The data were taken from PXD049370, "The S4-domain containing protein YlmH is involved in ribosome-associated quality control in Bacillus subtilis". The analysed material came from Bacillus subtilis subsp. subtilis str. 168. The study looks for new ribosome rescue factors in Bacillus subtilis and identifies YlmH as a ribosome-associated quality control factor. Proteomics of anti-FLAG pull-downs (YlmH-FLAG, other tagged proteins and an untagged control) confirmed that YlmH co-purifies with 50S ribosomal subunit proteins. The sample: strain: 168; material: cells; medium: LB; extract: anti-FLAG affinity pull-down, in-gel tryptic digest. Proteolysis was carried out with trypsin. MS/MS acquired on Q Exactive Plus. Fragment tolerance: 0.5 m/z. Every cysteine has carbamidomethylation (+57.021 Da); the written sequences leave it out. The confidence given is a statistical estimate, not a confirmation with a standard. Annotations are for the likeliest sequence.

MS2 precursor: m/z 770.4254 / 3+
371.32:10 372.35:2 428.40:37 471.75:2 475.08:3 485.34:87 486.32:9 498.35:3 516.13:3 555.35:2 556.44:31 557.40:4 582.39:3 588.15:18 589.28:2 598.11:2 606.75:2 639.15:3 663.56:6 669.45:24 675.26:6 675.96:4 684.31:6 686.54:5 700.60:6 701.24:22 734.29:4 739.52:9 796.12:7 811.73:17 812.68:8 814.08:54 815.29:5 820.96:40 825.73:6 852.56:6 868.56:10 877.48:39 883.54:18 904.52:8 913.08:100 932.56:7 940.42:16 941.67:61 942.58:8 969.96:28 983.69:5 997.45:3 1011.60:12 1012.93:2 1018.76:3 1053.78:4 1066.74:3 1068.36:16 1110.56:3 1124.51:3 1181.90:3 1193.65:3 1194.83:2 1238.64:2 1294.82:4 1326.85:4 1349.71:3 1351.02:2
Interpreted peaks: y3 +PVR at 371.32, y4 +G at 428.40, y5 +G at 485.34, y6 +A at 556.44, y7 +I at 669.45, y9 +GV at 825.73, y11 +GT at 983.69, b5 at 475.08, b6 +I at 588.15, b7 +L at 701.24, b11 at 1110.56, b13 +SE at 1326.85, b17^2 at 820.96, b18^2 +I at 877.48, b19^2 +A at 913.08, b20^2 +G at 941.67, b21^2 +G at 969.96, b22^2 +P at 1018.76, b23^2 +V at 1068.36, y16-H2O^2 at 739.52, b18-H2O^2 at 868.56, a10 at 1011.60, y3 isotope at 372.35, y5 isotope at 486.32, y6 isotope at 557.40, b6 isotope at 589.28
Likeliest peptide: (+27.99)-FGAGNILLKPASEGTGVIAGGPVR
How sure: 0.85
Theoretical neutral mass: 2308.2539 Da | Intensity explained: 70% | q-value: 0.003 | From protein: Small ribosomal subunit protein uS5 (rpsE, P21467) | Measured neutral mass: 2308.254 Da